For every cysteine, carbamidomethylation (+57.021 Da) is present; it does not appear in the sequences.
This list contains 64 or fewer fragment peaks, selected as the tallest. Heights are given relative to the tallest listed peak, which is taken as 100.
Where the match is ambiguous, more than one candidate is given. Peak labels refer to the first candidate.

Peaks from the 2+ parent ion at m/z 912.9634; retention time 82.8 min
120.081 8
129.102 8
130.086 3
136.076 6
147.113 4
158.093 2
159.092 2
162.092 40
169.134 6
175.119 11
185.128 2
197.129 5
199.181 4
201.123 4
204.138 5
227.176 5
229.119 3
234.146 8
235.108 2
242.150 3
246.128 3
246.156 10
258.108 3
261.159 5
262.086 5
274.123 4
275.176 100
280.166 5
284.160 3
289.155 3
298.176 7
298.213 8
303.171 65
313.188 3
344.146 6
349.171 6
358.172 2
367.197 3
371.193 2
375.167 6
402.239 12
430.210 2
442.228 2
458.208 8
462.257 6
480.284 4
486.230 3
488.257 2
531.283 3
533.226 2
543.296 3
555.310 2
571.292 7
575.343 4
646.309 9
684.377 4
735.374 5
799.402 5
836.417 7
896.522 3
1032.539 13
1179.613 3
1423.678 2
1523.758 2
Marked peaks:
a2 275.176
b2 303.171
y9 1032.539
b3 402.239
b5 646.309
int. PVTC 458.208
imm(F) 120.081
y2 234.146
y1-H2O 129.102
int. PVTCI 571.292
y7 836.417
int. PVT 298.176
imm(Y) 136.076
y4 462.257
int. PV-CO 169.134
int. VED 344.146
y3 349.171
int. TC 262.086
int. II 227.176
int. PV 197.129
int. PVT-H2O 280.166
y6 735.374
y1 147.113
y5 575.343
int. VT 201.123
int. II-CO 199.181
int. CI 274.123
int. PVTCII 684.377
y10 1179.613
y1-NH3 130.086
b4 531.283
int. CI-CO 246.128
int. VE 229.119
y12 1423.678
int. TCII 488.257
Proposed sequence: [+26.0157]-LYVEDFPVTCIIDSK
Match confidence: 90%
Monoisotopic mass: 1823.9015 Da
Share of listed intensity explained: 71%
Bond coverage: 12 of 14
From protein: Hydro-lyase, tartrate/fumarate family, beta subunit (TDE_1521, Q73MI7)
Protein positions: 156-170
Species: Treponema denticola

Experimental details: The sample material stems from Treponema denticola ATCC 35405. Experimental condition: strain: ATCC 35405. The digest was prepared with trypsin. Spectra from Q Exactive, fragmentation method HCD.